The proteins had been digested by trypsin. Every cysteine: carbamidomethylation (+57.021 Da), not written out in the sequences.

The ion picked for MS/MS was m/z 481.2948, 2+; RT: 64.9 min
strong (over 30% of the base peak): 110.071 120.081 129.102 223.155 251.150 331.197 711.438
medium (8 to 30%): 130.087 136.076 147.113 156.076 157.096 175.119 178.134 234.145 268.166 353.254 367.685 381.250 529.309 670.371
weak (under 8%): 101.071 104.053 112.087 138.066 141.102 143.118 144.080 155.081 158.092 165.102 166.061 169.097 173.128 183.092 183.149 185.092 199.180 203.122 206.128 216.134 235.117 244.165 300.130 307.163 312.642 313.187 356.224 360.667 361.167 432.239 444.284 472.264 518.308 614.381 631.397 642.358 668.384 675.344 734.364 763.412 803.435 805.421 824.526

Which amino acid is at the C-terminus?
Lysine (K)

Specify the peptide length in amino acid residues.
Peptide length = 9 residues.

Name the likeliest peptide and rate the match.
HLPGLLPSK
Conf.: 99%

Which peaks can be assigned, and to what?
- H immonium, 110.07
- y1-H2O, 129.10
- y1-NH3, 130.09
- y1, 147.11
- PG internal, 155.08
- PS-CO internal, 157.10
- PS internal, 185.09
- y2-H2O, 216.13
- a2, 223.16
- y2, 234.15
- b2, 251.15
- LPG internal, 268.17
- y3-H2O, 313.19
- y3, 331.20
- y7 2+, 356.22
- LPGL internal, 381.25
- y4, 444.28
- b5, 518.31
- y6, 614.38
- b6, 631.40
- y7, 711.44
- y8, 824.53

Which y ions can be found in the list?
y1, y2, y3, y4, y6, y7 and y8.

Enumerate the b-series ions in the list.
b2, b5 and b6.